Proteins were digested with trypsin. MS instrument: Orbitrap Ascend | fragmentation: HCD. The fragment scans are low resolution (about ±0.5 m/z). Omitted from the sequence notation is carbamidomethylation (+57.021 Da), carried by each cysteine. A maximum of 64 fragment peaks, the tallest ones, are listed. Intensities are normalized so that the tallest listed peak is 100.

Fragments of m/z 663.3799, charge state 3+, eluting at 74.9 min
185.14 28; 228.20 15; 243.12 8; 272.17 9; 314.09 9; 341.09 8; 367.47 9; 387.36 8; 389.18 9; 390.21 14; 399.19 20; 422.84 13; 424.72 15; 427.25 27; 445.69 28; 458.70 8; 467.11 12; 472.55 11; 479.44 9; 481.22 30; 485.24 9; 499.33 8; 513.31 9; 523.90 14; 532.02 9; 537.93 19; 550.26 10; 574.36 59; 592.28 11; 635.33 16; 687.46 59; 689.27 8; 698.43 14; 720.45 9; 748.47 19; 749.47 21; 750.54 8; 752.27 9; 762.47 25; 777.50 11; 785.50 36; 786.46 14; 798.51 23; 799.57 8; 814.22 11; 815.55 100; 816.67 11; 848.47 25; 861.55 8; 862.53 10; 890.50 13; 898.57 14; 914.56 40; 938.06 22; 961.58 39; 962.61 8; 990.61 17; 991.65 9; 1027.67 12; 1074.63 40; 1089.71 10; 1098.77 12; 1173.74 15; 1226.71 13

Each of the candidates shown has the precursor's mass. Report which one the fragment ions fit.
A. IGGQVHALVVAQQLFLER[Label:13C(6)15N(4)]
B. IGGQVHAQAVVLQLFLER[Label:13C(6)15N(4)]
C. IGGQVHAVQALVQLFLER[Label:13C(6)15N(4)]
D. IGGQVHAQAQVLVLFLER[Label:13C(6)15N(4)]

Best fit: C

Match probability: 99%
Ion assignments: y1 = 185.14 | y2 = 314.09 | y3 = 427.25 | y4 = 574.36 | y5 = 687.46 | y6 = 815.55 | y7 = 914.56 | y8 = 1027.67 | y9 = 1098.77 | y10 = 1226.71 | y17^2+ = 938.06 | b3 = 228.20 | b6 = 592.28 | b8 = 762.47 | b9 = 890.50 | b9^2+ = 445.69 | b10 = 961.58 | b10^2+ = 481.22 | b11 = 1074.63 | b11^2+ = 537.93 | b12 = 1173.74 | y6-NH3 = 798.51 | y6-NH3 iso1 = 799.57 | y6 iso1 = 816.67 | b10 iso1 = 962.61